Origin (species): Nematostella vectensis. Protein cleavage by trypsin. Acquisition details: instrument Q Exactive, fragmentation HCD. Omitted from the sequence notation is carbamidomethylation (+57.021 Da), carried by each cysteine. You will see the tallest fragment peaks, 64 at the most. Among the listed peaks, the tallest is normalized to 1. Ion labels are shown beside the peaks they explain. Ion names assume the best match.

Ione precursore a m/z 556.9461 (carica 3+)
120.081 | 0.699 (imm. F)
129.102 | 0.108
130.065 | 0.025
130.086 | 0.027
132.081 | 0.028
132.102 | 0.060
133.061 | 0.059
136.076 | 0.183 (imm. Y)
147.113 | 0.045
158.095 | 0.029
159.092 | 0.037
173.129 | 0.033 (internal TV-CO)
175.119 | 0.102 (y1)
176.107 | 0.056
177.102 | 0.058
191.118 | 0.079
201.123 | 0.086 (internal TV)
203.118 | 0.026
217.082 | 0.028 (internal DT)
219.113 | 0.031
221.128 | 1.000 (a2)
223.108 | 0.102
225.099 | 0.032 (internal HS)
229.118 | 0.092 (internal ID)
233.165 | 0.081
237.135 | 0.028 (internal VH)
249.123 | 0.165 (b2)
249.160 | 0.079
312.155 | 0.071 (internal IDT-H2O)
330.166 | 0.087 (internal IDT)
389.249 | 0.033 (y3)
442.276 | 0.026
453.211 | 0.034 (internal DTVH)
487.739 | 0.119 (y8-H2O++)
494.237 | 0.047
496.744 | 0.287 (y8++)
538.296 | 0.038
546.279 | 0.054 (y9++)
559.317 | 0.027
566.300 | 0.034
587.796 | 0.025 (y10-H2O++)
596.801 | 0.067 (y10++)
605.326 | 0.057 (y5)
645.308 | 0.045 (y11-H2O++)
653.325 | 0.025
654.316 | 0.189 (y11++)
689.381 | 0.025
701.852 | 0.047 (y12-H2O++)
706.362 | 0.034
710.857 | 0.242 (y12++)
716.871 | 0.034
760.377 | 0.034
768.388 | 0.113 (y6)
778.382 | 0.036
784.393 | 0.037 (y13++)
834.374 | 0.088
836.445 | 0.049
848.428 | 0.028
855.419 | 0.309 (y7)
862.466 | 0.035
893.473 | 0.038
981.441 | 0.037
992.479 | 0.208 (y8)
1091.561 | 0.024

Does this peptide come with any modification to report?
Negative.

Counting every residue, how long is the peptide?
The peptide is 14 residues long.

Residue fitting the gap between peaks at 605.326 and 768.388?
The separation is 163.062, consistent with tyrosine (Y) at residue mass 163.063.

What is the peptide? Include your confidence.
TFIDTVHSYSETIR
Posterior probability: 99%

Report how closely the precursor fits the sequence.
m/z (calc) = 556.9458; error = +0.6 ppm.

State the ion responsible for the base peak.
m/z 221.128 is a2: the first 2 residues (TF), charge 1+, minus CO.

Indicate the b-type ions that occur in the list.
b2.

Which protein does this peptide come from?
Uroporphyrinogen decarboxylase (NEMVEDRAFT_v1g190553, A7SJQ0), residues 349 to 362.